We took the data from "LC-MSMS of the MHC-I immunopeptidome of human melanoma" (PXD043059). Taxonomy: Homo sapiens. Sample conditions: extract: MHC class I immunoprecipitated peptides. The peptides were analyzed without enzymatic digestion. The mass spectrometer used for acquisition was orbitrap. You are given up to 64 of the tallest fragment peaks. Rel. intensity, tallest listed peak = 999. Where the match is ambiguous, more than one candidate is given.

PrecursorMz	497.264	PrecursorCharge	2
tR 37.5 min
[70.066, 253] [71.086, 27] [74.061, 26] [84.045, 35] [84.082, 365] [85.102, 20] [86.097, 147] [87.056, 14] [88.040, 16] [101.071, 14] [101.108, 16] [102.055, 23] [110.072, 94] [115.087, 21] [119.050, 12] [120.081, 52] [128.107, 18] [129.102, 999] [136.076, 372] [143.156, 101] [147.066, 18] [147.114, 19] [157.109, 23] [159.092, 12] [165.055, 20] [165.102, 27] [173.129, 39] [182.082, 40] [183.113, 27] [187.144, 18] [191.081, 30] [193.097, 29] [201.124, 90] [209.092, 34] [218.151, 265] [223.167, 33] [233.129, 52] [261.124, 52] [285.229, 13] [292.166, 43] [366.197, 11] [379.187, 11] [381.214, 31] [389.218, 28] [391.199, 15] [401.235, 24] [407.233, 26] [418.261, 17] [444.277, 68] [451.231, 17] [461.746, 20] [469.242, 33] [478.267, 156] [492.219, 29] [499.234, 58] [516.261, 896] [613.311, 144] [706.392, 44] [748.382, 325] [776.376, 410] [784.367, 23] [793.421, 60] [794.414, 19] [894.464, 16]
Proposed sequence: RIMDPYKA (confidence 0.95)
Formula: C44H72N12O12S; Share of listed intensity explained: 62%; Cleavages seen: 4 of 7; Source protein: Stomatin-like protein 2, mitochondrial (STOML2, Q9UJZ1); Position in protein: 108-115; Organism: Homo sapiens
Explained peaks:
[70.066, 253] [imm(P)] [71.086, 27] [?] [74.061, 26] [?] [84.045, 35] [?] [84.082, 365] [imm(K-NH3)] [85.102, 20] [?] [86.097, 147] [imm(L/I)] [87.056, 14] [?] [88.040, 16] [imm(D)] [101.071, 14] [?] [101.108, 16] [imm(K)] [102.055, 23] [?] [110.072, 94] [?] [115.087, 21] [?] [119.050, 12] [?] [120.081, 52] [?] [128.107, 18] [?] [129.102, 999] [?] [136.076, 372] [imm(Y)] [143.156, 101] [?] [147.066, 18] [?] [147.114, 19] [?] [157.109, 23] [?] [159.092, 12] [?] [165.055, 20] [?] [165.102, 27] [?] [173.129, 39] [?] [182.082, 40] [?] [183.113, 27] [?] [187.144, 18] [?] [191.081, 30] [?] [193.097, 29] [?] [201.124, 90] [y2-NH3] [209.092, 34] [?] [218.151, 265] [y2] [223.167, 33] [?] [233.129, 52] [internal-PY-CO] [261.124, 52] [internal-PY] [285.229, 13] [?] [292.166, 43] [internal-YK] [366.197, 11] [?] [379.187, 11] [?] [381.214, 31] [y3] [389.218, 28] [internal-PYK] [391.199, 15] [?] [401.235, 24] [b3] [407.233, 26] [?] [418.261, 17] [?] [444.277, 68] [?] [451.231, 17] [?] [461.746, 20] [?] [469.242, 33] [?] [478.267, 156] [y4] [492.219, 29] [?] [499.234, 58] [b4-NH3] [516.261, 896] [b4] [613.311, 144] [b5] [706.392, 44] [?] [748.382, 325] [a6] [776.376, 410] [b6] [784.367, 23] [?] [793.421, 60] [?] [794.414, 19] [?] [894.464, 16] [?]